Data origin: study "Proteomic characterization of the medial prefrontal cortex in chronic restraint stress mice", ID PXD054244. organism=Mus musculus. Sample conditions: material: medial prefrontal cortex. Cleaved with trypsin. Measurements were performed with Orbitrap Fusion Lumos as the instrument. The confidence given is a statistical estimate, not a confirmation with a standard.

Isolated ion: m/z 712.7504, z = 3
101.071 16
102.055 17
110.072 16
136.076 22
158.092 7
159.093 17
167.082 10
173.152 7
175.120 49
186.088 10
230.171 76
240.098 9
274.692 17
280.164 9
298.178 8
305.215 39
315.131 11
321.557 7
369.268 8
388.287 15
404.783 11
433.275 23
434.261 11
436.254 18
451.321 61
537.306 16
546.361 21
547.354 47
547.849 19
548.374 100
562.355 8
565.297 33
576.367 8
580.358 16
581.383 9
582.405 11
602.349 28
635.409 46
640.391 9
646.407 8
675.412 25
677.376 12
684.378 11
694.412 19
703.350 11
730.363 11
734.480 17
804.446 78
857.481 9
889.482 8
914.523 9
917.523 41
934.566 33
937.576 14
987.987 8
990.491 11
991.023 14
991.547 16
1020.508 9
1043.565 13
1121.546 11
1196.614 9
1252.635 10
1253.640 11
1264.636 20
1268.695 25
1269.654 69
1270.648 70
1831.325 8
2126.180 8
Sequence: [+304.2071]-K[+304.2071]AVADWYNEK[+304.2071], probability 0.99
PTMs: a TMTpro tag on the N-terminus, a TMTpro tag on K1 and a TMTpro tag on K10 | Elemental formula: C80[13C]21H157N17[15N]6O26 | Explained intensity: 21% | Bonds covered: 7 of 9 | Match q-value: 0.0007 | Source protein: RNA-binding protein Ro60 (RO60, O08848) | Position in protein: 150-159 | Species: Mus musculus
Ions assigned:
| m/z | ion |
|---|---|
| 451.321 | y1 |
| 547.354 | b5^2 |
| 305.215 | whole tag |
| 136.076 | imm(Y) |
| 694.412 | y3 |
| 102.055 | imm(E) |
| 159.093 | imm(W) |
| 580.358 | y2 |
| 1043.565 | y5 |
| 677.376 | y3-17 |
| 404.783 | b2^2 |
| 857.481 | y4 |
| 640.391 | b6^2 |
| 562.355 | y2-18 |
| 369.268 | b1^2 |